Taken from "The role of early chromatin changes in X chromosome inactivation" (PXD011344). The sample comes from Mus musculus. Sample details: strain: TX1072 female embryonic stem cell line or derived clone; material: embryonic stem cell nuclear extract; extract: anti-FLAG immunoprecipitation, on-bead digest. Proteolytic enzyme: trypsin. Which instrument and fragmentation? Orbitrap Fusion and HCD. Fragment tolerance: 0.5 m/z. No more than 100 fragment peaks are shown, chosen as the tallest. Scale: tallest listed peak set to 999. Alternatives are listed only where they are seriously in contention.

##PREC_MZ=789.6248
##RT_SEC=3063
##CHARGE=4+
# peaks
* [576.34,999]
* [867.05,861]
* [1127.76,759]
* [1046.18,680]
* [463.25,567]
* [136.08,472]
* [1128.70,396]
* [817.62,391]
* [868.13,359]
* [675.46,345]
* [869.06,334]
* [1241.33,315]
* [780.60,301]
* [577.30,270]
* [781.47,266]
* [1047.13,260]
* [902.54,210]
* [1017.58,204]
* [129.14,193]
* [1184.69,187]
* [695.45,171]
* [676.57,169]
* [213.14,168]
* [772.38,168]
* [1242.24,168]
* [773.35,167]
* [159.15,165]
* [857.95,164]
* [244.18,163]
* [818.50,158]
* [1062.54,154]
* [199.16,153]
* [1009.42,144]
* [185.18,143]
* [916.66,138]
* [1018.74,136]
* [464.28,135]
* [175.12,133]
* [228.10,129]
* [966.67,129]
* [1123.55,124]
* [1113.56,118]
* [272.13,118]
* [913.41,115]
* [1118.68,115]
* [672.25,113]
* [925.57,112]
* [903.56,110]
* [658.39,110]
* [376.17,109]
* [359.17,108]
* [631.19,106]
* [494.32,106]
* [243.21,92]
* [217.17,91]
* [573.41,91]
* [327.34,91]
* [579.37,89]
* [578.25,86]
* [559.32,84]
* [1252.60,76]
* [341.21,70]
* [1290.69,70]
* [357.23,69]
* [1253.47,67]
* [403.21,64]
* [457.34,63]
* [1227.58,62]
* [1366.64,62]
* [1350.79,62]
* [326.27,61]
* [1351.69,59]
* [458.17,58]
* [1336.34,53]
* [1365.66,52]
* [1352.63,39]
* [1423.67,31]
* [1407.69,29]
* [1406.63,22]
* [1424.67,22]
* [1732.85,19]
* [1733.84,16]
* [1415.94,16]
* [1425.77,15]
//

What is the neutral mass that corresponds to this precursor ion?
First m/z − 1.00728, then × 4: 3154.470 Da.

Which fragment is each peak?
y1 = 175.12, y3 = 376.17, y4 = 463.25, y5 = 576.34, y6 = 675.46, y8 = 902.54, y13 = 1423.67, b2++ = 129.14, b5++ = 272.13, b12++ = 631.19, b13++ = 695.45, b15++ = 817.62, b16 = 1732.85, b16++ = 867.05, b19++ = 1017.58, b20++ = 1046.18, b21++ = 1127.76, b23++ = 1241.33, b24++ = 1290.69, y2-H2O = 244.18, y3-NH3 = 359.17, y5-NH3 = 559.32, y6-NH3 = 658.39, y7-NH3 = 772.38, y13-NH3 = 1406.63, b16-H2O++ = 857.95, b21-H2O++ = 1118.68, a3 = 326.27, immonium Y = 136.08, y4 13C = 464.28, y5 13C = 577.30, y6 13C = 676.57, y8 13C = 903.56, y13 13C = 1424.67, b16 13C = 1733.84

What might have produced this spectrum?
KKPSTDEQTSSAEEDVPTCGYLNVLSNSR
Match probability: 99%

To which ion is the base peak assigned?
The peak at m/z 576.34 comes from y5, that is, the last 5 residues (LSNSR), charge 1+.

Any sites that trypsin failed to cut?
Missed cleavage count: 1; located after K1.